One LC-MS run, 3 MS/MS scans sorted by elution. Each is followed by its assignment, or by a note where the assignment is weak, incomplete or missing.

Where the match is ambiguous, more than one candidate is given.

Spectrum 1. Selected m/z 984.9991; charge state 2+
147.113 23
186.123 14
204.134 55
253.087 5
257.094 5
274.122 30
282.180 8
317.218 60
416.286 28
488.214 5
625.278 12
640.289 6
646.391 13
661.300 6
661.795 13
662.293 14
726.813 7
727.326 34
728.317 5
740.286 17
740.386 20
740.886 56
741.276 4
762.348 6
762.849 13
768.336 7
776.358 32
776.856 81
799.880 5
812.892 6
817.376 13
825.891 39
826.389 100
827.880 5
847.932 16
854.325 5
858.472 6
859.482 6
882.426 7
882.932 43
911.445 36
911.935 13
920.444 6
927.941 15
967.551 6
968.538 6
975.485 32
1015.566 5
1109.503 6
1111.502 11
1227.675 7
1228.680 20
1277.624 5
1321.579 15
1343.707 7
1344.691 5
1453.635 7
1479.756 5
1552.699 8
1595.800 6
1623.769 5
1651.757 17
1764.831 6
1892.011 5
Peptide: no confident match

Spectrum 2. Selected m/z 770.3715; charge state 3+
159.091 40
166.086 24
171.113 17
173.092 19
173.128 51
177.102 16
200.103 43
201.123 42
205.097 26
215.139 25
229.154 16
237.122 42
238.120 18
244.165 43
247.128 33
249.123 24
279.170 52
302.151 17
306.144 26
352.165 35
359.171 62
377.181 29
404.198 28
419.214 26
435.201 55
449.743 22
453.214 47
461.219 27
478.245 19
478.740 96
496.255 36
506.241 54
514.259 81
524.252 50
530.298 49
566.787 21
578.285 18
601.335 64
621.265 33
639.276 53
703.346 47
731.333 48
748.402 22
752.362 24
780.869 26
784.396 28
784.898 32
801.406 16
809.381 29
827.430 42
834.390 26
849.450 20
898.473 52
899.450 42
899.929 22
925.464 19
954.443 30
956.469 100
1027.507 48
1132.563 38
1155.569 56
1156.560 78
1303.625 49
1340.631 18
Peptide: QGQYQC(+57.02)WILPDATGPGGFVSK [low]
Labelled peaks: imm(W) at 159.091, y12 2+ at 566.787, y8 at 748.402, y9 at 849.450, y12 at 1132.563

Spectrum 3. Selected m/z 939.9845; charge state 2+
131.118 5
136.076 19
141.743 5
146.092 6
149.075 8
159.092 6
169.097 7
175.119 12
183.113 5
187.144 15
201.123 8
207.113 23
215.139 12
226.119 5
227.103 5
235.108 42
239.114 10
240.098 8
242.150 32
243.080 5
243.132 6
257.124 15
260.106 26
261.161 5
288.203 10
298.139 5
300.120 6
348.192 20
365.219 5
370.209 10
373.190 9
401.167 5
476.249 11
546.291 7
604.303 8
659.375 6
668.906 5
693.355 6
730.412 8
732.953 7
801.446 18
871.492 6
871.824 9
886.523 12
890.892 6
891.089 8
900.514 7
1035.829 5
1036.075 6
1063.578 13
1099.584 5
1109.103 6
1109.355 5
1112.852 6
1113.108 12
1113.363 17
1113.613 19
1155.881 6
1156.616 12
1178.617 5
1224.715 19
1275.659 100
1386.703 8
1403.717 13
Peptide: not identified

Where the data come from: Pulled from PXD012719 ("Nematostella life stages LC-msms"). The sample was prepared from Nematostella vectensis. The digestion used trypsin. Instrument and fragmentation method: Q Exactive, HCD.